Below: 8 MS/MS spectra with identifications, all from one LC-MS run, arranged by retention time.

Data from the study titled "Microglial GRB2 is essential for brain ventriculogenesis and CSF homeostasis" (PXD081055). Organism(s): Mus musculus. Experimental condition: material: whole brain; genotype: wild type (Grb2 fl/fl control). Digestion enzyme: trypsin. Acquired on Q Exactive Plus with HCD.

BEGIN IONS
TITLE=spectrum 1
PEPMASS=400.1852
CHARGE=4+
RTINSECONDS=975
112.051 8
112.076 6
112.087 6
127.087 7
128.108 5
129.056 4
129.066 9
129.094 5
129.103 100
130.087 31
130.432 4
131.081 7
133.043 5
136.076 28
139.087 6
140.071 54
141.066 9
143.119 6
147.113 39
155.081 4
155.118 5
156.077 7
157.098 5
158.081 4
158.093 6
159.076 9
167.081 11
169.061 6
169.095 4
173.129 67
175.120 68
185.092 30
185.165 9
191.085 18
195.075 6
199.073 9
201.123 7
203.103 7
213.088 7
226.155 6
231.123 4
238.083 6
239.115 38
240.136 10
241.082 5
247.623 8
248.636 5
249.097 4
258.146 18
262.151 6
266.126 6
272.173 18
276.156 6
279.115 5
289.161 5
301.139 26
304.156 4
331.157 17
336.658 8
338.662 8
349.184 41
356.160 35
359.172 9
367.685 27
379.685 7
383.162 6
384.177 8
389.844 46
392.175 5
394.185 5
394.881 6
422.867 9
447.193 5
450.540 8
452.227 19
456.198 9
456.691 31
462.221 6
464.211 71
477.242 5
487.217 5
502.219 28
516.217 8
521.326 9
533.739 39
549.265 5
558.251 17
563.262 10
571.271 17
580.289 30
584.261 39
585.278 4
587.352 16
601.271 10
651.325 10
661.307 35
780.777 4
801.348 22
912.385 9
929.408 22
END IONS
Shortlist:
- ETTVTHQEAHDSSR, 99%
Monoisotopic mass: 1596.7128 Da; Precursor error: -0.7 ppm; Order taken from the database: E1-T3
Matched peaks: 112.087 is R-NH3 immonium; 158.093 is y1-NH3; 175.120 is y1; 203.103 is a2; 213.088 is b2-H2O; 262.151 is y2; 301.139 is y5++; 336.658 is y6++; 349.184 is y3; 356.160 is y9+++; 389.844 is y10+++; 392.175 is y7-H2O++; 422.867 is y11+++; 456.198 is y8-H2O++; 456.691 is y8-NH3++; 464.211 is y4; 533.739 is y9++; 584.261 is y10++; 601.271 is y5; 801.348 is y7; 912.385 is y8-NH3; 929.408 is y8

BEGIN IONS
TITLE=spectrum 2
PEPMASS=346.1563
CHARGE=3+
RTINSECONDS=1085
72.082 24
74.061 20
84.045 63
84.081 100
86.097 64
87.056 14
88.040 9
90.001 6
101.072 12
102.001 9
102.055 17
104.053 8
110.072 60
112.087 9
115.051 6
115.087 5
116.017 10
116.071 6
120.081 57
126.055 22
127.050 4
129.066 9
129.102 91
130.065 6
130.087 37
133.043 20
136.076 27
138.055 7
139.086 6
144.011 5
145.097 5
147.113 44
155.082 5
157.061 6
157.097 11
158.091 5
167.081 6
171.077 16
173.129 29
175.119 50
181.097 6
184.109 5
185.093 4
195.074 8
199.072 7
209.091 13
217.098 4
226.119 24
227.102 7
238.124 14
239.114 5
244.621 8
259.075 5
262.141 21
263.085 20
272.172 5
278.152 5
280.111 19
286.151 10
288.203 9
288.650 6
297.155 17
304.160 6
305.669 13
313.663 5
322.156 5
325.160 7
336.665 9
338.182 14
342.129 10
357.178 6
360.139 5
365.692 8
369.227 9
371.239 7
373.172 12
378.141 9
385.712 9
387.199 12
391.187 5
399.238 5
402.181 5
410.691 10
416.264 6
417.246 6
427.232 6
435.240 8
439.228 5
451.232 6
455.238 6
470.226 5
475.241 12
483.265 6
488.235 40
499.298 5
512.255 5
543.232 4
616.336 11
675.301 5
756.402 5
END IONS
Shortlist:
- ESGNHYAMK, 98%
Monoisotopic mass: 1035.4444 Da; Precursor error: +2.6 ppm; Order taken from the database: E1-S2, G3-N4, Y6-A7
Matched peaks: 74.061 is y1++; 84.045 is E-H2O immonium; 84.081 is K-NH3 immonium; 87.056 is N immonium; 102.055 is a1; 104.053 is M immonium; 110.072 is H immonium; 129.102 is y1-H2O; 130.087 is y1-NH3; 136.076 is Y immonium; 147.113 is y1; 199.072 is b2-H2O; 278.152 is y2; 325.160 is y5++; 402.181 is y7-NH3++; 410.691 is y7++; 512.255 is y4

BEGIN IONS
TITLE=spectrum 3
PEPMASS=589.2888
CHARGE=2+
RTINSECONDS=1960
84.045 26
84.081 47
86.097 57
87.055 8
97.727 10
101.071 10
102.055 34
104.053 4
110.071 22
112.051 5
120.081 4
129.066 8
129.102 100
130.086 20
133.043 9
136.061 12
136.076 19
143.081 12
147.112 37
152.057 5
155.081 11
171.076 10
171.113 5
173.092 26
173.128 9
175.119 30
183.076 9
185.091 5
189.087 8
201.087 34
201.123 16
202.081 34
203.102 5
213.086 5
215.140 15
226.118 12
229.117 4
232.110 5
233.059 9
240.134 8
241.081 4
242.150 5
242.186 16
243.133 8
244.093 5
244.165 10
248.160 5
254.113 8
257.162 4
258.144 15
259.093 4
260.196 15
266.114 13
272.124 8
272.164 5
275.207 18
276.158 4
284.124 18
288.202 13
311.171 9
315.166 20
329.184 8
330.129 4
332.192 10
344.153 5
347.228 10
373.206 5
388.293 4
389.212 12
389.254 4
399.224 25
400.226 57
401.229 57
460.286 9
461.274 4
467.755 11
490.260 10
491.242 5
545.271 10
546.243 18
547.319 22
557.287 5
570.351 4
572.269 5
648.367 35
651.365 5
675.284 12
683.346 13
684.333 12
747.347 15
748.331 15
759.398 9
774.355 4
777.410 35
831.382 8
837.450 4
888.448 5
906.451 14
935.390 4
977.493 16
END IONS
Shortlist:
- EAAEETSALTR, 99%
Monoisotopic mass: 1176.5622 Da; Precursor error: +0.7 ppm; Order taken from the database: E1-A2, L9-T10
Matched peaks: 84.045 is E-H2O immonium; 86.097 is L/I immonium; 102.055 is a1; 173.092 is a2; 175.119 is y1; 183.076 is b2-H2O; 201.087 is b2; 254.113 is b3-H2O; 272.124 is b3; 330.129 is int. AEE; 373.206 is int. TSAL; 389.212 is y7++; 389.254 is y3; 460.286 is y4; 547.319 is y5; 648.367 is y6; 759.398 is y7-H2O; 777.410 is y7; 888.448 is y8-H2O; 906.451 is y8; 977.493 is y9

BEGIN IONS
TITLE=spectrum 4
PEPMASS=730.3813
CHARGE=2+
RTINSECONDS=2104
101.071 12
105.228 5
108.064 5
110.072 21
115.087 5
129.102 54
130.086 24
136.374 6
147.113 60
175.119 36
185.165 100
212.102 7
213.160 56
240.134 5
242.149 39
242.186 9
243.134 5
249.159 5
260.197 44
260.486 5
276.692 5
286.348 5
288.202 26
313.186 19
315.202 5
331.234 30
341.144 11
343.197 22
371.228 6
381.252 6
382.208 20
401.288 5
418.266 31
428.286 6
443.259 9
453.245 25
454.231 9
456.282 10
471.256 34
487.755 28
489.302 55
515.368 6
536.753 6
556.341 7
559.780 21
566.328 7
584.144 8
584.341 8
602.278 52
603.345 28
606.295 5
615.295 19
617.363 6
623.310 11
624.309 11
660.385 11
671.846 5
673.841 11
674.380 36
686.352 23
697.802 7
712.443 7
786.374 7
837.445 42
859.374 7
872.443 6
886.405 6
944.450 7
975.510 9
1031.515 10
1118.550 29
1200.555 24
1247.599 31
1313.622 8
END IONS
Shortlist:
- LVESGHYASQQIK, 99%
Monoisotopic mass: 1458.7467 Da; Precursor error: +0.9 ppm; Order taken from the database: none
Matched peaks: 101.071 is Q immonium; 110.072 is H immonium; 129.102 is y1-H2O; 130.086 is y1-NH3; 147.113 is y1; 185.165 is a2; 213.160 is b2; 242.149 is int. QI; 242.186 is y2-H2O; 260.197 is y2; 371.228 is y3-NH3; 487.755 is y8++; 536.753 is b10++; 559.780 is y10++; 603.345 is y5; 615.295 is y11-H2O++; 623.310 is b6; 624.309 is y11++; 673.841 is y12++; 674.380 is y6; 786.374 is b7; 837.445 is y7; 944.450 is b9; 1031.515 is y9; 1118.550 is y10; 1200.555 is b11; 1247.599 is y11

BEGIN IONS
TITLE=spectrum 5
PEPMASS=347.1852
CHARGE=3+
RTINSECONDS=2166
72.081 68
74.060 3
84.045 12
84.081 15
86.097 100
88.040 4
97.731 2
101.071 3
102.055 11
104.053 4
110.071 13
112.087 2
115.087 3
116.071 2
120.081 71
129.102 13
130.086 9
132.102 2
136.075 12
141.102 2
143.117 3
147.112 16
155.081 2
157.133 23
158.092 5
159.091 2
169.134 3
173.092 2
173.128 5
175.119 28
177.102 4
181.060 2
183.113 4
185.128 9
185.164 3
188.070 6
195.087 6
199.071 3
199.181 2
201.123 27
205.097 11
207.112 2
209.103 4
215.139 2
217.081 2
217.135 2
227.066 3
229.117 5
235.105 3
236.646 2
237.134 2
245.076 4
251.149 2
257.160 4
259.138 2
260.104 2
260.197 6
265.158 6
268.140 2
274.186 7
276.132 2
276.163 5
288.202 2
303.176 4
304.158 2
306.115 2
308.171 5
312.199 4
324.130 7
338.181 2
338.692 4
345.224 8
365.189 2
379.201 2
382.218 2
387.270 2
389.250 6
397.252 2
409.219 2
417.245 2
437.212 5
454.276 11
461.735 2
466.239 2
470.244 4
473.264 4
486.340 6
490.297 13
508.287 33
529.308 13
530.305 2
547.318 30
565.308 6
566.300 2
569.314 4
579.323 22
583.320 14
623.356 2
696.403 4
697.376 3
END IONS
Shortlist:
- VEDLEGHIK, 99%
Monoisotopic mass: 1038.5346 Da; Precursor error: -0.8 ppm; Order taken from the database: V1-E2
Matched peaks: 72.081 is V immonium; 74.060 is y1++; 84.045 is E-H2O immonium; 84.081 is K-NH3 immonium; 86.097 is L/I immonium; 88.040 is D immonium; 102.055 is E immonium; 110.071 is H immonium; 129.102 is y1-H2O; 130.086 is y1-NH3; 147.112 is y1; 201.123 is a2; 229.117 is b2; 260.197 is y2; 308.171 is int. GHI; 324.130 is int. EGH; 397.252 is y3; 437.212 is int. LEGH; 454.276 is y4; 461.735 is y8-H2O++; 565.308 is y5-H2O; 583.320 is y5; 696.403 is y6

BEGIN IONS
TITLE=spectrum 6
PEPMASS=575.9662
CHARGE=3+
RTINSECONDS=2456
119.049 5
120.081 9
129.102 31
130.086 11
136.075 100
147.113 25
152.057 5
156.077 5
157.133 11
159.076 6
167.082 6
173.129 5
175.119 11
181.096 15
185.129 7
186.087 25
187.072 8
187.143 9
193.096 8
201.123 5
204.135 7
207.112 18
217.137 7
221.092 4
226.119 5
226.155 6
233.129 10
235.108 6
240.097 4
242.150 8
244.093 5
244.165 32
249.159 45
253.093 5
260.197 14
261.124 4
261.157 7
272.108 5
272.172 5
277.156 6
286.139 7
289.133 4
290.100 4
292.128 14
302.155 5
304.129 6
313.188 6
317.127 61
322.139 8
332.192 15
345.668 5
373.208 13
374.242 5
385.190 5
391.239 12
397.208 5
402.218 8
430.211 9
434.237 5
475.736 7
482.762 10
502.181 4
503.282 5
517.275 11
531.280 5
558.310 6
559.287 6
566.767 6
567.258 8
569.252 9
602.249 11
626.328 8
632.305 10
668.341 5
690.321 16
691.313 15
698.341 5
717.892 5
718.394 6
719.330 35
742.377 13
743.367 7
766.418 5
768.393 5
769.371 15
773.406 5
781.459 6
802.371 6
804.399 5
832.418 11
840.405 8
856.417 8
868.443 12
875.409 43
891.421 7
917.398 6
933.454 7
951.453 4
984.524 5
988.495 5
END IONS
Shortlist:
- YQLSIHKNPNASEPK, 99%
Monoisotopic mass: 1724.8846 Da; Precursor error: -4.5 ppm; Order taken from the database: Y1-Q2, L3-K7, P9-N10, A11-S12
Matched peaks: 129.102 is y1-H2O; 130.086 is y1-NH3; 136.075 is Y immonium; 147.113 is y1; 226.155 is y2-H2O; 244.165 is y2; 292.128 is b2; 373.208 is y3; 531.280 is y5; 668.341 is b12-H2O++; 717.892 is y13++; 718.394 is y13++ iso1; 773.406 is y14-NH3++; 856.417 is y8; 984.524 is b8
Likely also present: YIDQEELNK [z=2] - 261.157 is y2; 277.156 is b2; 374.242 is y3; 503.282 is y4; 875.409 is y7; 988.495 is y8

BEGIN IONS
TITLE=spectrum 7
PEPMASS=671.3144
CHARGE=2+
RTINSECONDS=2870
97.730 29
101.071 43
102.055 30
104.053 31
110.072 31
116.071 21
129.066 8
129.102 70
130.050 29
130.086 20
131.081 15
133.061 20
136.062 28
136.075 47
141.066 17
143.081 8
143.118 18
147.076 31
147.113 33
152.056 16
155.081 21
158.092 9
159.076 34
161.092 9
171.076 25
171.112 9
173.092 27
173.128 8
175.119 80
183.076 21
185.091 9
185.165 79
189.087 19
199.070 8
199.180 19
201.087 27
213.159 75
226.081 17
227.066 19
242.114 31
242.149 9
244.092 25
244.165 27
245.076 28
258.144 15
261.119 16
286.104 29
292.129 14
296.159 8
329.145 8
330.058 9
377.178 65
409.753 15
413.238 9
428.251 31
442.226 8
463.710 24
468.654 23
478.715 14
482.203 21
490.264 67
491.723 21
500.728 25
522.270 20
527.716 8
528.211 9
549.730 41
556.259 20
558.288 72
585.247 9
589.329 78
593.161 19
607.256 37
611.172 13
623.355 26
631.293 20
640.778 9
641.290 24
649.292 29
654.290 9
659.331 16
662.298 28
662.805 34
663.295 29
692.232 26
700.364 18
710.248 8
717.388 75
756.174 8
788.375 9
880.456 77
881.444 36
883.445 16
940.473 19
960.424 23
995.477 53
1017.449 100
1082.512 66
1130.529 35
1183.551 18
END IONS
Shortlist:
- ASTSDYQVISDR, 90%
Monoisotopic mass: 1340.6208 Da; Precursor error: -4.9 ppm; Order taken from the database: A1-S2, S10-D11
Matched peaks: 101.071 is Q immonium; 131.081 is a2; 136.075 is Y immonium; 141.066 is b2-H2O; 158.092 is y1-NH3; 159.076 is b2; 175.119 is y1; 242.114 is b3-H2O; 329.145 is b4-H2O; 377.178 is y3; 428.251 is int. QVIS; 490.264 is y4; 589.329 is y5; 662.805 is precursor-NH3++; 700.364 is y6-NH3; 717.388 is y6; 880.456 is y7; 995.477 is y8; 1082.512 is y9; 1183.551 is y10

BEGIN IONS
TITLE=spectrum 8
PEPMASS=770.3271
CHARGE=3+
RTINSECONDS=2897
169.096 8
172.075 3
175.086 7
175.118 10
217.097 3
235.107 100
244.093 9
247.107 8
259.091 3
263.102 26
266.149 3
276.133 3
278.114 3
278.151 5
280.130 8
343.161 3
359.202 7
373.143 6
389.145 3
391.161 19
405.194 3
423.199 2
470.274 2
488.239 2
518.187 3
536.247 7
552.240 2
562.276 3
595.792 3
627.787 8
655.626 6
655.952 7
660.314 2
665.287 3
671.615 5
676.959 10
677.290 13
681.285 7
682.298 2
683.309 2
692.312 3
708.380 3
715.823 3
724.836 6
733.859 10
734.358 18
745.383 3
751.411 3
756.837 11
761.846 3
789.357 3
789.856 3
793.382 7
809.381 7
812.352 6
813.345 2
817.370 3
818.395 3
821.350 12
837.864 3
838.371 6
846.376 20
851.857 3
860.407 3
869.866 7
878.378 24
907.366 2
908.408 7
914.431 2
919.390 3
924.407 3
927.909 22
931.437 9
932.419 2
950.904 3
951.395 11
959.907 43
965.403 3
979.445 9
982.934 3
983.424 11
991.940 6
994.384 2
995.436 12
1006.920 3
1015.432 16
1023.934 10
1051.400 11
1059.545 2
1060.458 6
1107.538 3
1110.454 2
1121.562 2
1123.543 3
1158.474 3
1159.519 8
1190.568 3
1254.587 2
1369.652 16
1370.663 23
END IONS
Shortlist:
- DFQYNEEEMKADKEEM(ox)TR, 99%
Monoisotopic mass: 2307.9624 Da; Precursor error: -1.3 ppm; Order taken from the database: D1-F2, M16-T17
Matched peaks: 175.118 is y1; 235.107 is a2; 244.093 is int. NE; 259.091 is int. EE; 263.102 is b2; 276.133 is int. FQ; 278.114 is int. YN; 391.161 is b3; 405.194 is y6++; 423.199 is y3; 552.240 is y4; 562.276 is y9++; 595.792 is y10-CH4SO++; 627.787 is y10++; 660.314 is y11-CH4SO++; 681.285 is y5; 683.309 is y11-H2O++; 692.312 is y11++; 724.836 is y12-CH4SO++; 745.383 is y6-CH4SO; 756.837 is y12++; 789.357 is y13-CH4SO++; 789.856 is y13-CH4SO++ iso1; 809.381 is y6; 812.352 is y13-H2O++; 821.350 is y13++; 846.376 is y14-CH4SO++; 860.407 is y7-CH4SO; 869.866 is y14-NH3++; 878.378 is y14++; 907.366 is y7-NH3; 924.407 is y7; 927.909 is y15-CH4SO++; 950.904 is y15-H2O++; 951.395 is y15-NH3++; 959.907 is y15++; 991.940 is y16-CH4SO++; 995.436 is y8; 1015.432 is y16-NH3++; 1023.934 is y16++; 1059.545 is y9-CH4SO; 1123.543 is y9; 1254.587 is y10
Likely also present: APPLVENEEAEPSR [z=2] - 169.096 is b2; 266.149 is b3; 359.202 is y3; 817.370 is y7; 1060.458 is y9; 1159.519 is y10; 1369.652 is y12